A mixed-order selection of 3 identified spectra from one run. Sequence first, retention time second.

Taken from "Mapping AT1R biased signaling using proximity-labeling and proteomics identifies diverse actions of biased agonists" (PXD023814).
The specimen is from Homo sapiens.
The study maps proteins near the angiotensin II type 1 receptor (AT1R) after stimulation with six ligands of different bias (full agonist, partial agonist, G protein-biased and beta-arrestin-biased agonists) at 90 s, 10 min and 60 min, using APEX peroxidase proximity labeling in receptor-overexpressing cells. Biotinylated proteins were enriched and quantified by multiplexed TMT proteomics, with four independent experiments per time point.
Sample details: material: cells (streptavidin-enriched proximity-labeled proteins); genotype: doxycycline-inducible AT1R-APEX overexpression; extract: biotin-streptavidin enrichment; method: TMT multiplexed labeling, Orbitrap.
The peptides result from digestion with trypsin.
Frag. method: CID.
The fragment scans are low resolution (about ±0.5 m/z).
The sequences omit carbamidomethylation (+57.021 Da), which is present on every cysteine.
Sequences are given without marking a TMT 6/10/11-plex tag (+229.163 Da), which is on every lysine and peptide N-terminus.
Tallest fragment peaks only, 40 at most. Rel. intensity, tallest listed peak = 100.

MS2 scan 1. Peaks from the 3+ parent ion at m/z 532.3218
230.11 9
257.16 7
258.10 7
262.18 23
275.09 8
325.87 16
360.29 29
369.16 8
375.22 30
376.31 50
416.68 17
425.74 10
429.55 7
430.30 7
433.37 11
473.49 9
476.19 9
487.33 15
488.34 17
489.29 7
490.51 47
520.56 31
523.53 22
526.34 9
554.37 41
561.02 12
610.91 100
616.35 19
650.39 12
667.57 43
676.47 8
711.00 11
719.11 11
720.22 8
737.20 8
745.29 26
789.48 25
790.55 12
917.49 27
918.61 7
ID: HGILSIEQLISR [99%]
Interpreted peaks: 610.91 is b9^2+, 490.51 is b7^2+, 667.57 is b10^2+, 554.37 is b8^2+, 375.22 is y3, 745.29 is y6, 262.18 is y2, 616.35 is y5, 488.34 is y4, 325.87 is b4^2+, 650.39 is b4, 711.00 is b11^2+, 425.74 is b6^2+, 526.34 is prec-18^3+, 473.49 is y8^2+, 369.16 is b5^2+, 489.29 is y4 M+1, 429.55 is y7^2+
Retention time: 56.6 min

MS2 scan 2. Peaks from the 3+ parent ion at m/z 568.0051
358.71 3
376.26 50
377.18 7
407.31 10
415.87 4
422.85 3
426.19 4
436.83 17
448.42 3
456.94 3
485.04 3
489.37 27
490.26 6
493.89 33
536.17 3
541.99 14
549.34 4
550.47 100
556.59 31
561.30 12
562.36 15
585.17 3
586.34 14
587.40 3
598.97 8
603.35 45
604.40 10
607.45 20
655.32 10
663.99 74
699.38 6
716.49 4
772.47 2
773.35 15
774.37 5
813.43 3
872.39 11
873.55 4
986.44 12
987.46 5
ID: ISMPDVNLNLK [99%]
Interpreted peaks: 550.47 is b8^2+, 663.99 is b10^2+, 376.26 is y1, 603.35 is y3, 493.89 is b7^2+, 489.37 is y2, 607.45 is b9^2+, 436.83 is b6^2+, 773.35 is b5, 586.34 is y3-17, 986.44 is b7, 561.30 is b3, 872.39 is b6, 655.32 is b10-18^2+ or b10-17^2+, 604.40 is y3 M+1, 377.18 is y1 M+1, 699.38 is y4-17, 490.26 is y2 M+1, 987.46 is b7 M+1, 774.37 is b5 M+1, 873.55 is b6 M+1, 415.87 is y5^2+, 716.49 is y4, 813.43 is y5-17, 358.71 is y4^2+, 587.40 is y3-17 M+1
Retention time: 66.2 min

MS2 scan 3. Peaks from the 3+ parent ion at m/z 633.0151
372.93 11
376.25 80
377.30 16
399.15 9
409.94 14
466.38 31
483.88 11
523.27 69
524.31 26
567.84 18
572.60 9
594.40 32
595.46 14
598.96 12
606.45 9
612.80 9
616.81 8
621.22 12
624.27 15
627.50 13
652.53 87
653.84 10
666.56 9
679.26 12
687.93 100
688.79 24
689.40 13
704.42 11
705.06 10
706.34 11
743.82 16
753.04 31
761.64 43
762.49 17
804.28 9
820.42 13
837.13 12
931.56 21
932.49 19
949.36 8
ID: NMMVLIENEAFK [99%]
Interpreted peaks: 687.93 is b10^2+, 652.53 is b9^2+, 376.25 is y1, 523.27 is y2, 761.64 is b11^2+, 594.40 is y3, 466.38 is b6^2+, 524.31 is y2 M+1, 931.56 is b6, 377.30 is y1 M+1, 595.46 is y3 M+1, 820.42 is y5-17, 706.34 is y4-17, 483.88 is y6^2+, 606.45 is b3, 949.36 is y6-17
Retention time: 77.4 min